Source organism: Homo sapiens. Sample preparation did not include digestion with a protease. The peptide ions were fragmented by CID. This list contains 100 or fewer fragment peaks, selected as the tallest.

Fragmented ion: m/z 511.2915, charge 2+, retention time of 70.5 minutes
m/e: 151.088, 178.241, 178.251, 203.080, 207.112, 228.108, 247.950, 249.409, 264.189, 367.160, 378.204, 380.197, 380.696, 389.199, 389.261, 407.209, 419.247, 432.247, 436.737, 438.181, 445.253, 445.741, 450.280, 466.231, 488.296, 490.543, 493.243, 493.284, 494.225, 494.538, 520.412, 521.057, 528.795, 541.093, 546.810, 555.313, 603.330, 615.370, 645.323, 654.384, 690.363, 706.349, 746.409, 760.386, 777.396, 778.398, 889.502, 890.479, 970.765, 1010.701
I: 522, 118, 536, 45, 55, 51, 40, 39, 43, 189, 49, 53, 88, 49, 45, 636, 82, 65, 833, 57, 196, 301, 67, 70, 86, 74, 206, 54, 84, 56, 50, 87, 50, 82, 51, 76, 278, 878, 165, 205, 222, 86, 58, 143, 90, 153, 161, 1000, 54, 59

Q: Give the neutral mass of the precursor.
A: 1020.568 Da [(m/z − 1.00728) × 2].

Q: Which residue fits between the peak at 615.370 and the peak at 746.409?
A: Here the gap is 131.039, a match for methionine (M) with its residue mass of 131.040.

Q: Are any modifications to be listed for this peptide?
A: No, nothing to report.

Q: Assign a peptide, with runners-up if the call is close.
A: KFMPVSSLI, probability 0.99

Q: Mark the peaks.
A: 380.197 (b7-H2O++) | 389.199 (b7++) | 407.209 (b3) | 419.247 (y4) | 436.737 (b8-H2O++) | 445.741 (b8++) | 603.330 (b5) | 615.370 (y6) | 690.363 (b6) | 746.409 (y7) | 777.396 (b7) | 890.479 (b8)

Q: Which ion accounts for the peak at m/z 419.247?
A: That peak, m/z 419.247, is y4: the last 4 residues (SSLI), charge 1+.